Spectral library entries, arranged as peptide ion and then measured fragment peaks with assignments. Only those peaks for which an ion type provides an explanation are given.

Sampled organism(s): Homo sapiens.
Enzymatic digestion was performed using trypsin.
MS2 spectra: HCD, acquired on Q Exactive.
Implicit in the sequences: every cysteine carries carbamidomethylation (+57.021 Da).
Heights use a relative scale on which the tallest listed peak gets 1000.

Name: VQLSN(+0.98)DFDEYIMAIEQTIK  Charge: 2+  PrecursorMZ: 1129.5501
120.081 : 23 = immonium F
147.112 : 54 = y1
200.139 : 42 = a2
201.123 : 51 = int(LS)
203.066 : 27 = int(SN(+0.98))
211.107 : 188 = b2-NH3
214.155 : 33 = int(QL-CO)
228.134 : 1000 = b2
242.150 : 34 = int(QL)
263.102 : 22 = int(DF)
311.171 : 25 = int(QLS-H2O)
318.092 : 66 = int(SN(+0.98)D)
329.181 : 28 = int(QLS)
341.218 : 169 = b3
361.243 : 67 = y3
410.239 : 26 = b4-H2O
428.248 : 42 = b4
431.176 : 57 = int(LSN(+0.98)D)
465.161 : 29 = int(SN(+0.98)DF)
471.293 : 26 = y4-H2O
472.276 : 29 = y4-NH3
489.302 : 94 = y4
493.156 : 33 = int(N(+0.98)DFD)
525.266 : 22 = b5-H2O
555.211 : 24 = int(FDEY)
600.333 : 28 = y5-H2O
618.344 : 303 = y5
731.427 : 169 = y6
802.464 : 261 = y7
933.504 : 435 = y8
1046.588 : 227 = y9
1209.650 : 199 = y10
1212.508 : 26 = b10
1320.685 : 22 = y11-H2O
1338.694 : 128 = y11
1453.718 : 143 = y12
1600.787 : 153 = y13
1715.822 : 60 = y14
1830.840 : 151 = y15
1917.876 : 150 = y16
2030.969 : 58 = y17
How sure: near certain, 99%

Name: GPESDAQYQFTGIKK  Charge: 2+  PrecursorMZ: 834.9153
102.055 : 71 = immonium E
127.087 : 676 = a2
129.102 : 545 = y1-H2O
130.086 : 101 = y1-NH3
147.113 : 195 = y1
155.081 : 737 = b2
199.108 : 52 = int(PE-CO)
217.082 : 81 = int(ES)
227.102 : 212 = int(PE)
256.129 : 156 = a3
257.197 : 81 = y2-H2O
266.113 : 88 = b3-H2O
275.207 : 430 = y2
284.124 : 445 = b3
296.124 : 77 = int(PES-H2O)
314.134 : 139 = int(PES)
343.161 : 68 = a4
353.145 : 93 = b4-H2O
371.156 : 168 = b4
388.291 : 60 = y3
402.160 : 49 = int(SDAQ)
429.161 : 135 = int(PESD)
445.313 : 314 = y4
468.172 : 208 = b5-H2O
486.182 : 272 = b5
539.209 : 139 = b6-H2O
546.360 : 385 = y5
557.219 : 124 = b6
592.326 : 59 = y10^2
667.268 : 76 = b7-H2O
668.251 : 66 = b7-NH3
685.278 : 122 = b7
693.355 : 210 = y12^2
693.427 : 457 = y6
748.870 : 61 = y13-H2O^2
803.472 : 60 = y7-H2O
804.461 : 144 = y7-NH3
806.402 : 190 = y14^2
821.486 : 376 = y7
825.908 : 220 = prec-H2O^2
826.404 : 258 = prec-NH3^2
830.327 : 49 = b8-H2O
848.340 : 85 = b8
976.399 : 72 = b9
984.549 : 1000 = y8
1094.598 : 68 = y9-H2O
1095.585 : 195 = y9-NH3
1112.608 : 557 = y9
1183.645 : 757 = y10
1298.672 : 515 = y11
1367.696 : 56 = y12-H2O
1368.682 : 73 = y12-NH3
1385.704 : 790 = y12
1394.624 : 62 = b13
1496.733 : 90 = y13-H2O
1514.745 : 349 = y13
How sure: near certain, 99%